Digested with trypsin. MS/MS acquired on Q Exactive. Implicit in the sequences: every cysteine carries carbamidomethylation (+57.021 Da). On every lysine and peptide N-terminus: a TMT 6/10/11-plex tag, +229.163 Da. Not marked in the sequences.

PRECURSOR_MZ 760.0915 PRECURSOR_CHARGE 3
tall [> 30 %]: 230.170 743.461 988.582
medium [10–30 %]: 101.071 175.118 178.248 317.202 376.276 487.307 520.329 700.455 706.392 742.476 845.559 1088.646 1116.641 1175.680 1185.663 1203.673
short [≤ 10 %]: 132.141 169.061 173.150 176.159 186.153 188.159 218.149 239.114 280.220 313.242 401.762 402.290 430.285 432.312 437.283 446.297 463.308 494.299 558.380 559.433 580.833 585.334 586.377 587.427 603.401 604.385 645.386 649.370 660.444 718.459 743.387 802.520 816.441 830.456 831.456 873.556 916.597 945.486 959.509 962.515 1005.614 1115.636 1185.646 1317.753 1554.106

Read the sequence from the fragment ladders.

Precursor (3+) at m/z 760.0915: neutral mass 2277.253 Da.

The y-ion series, read from the C-terminus, with a start of 19.018 (water plus a proton):
y1 376.276: +357.258 = K(+229.16)
y2 463.308: +87.032 = S
y3 520.329: +57.021 = G
y4 649.370: +129.041 = E
y5 706.392: +57.022 = G
y7 962.515: +256.123 = maybe Q + Q
Delta (MH+ - last y): 1315.74 = a gap that this step does not resolve

Take a proton (1.007) as the start and read the b series from the N-terminus:
b1 587.427: +586.420 = K(+229.16) with the terminal +229.16
b? 802.520: +215.093 = possibly N + T, or Q + S
b? 873.556: +71.036 = A
b? 988.582: +115.026 = D
b? 1116.641: +128.059 = Q
b? 1203.673: +87.032 = S

Across the two ladders, b 1203.673 to the complement of y 962.515: 113.08 = L/I

Result: K[gap 215.093]ADQSL[gap 256.123]GEGSK, incomplete where a mass is shown. L stands for leucine or isoleucine, which have the same mass.

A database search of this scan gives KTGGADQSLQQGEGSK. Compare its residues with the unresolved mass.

215.093 = TGG (calculated 215.091)
256.123 = QQ (calculated 256.117)
Peptide mass: 2277.253 Da (calculated).

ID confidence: very high, 99%
Assignments:
988.582,b6
230.170,tag ion
520.329,y3
376.276,y1
1116.641,b7
706.392,y5
1203.673,b8
845.559,a5
1175.680,a8
101.071,immonium Q
1185.663,b8-H2O
1088.646,a7
587.427,b1
463.308,y2
437.283,b5^2
816.441,y6-H2O
559.433,a1
649.370,y4
401.762,b4^2
945.486,y7-NH3
873.556,b5
962.515,y7
802.520,b4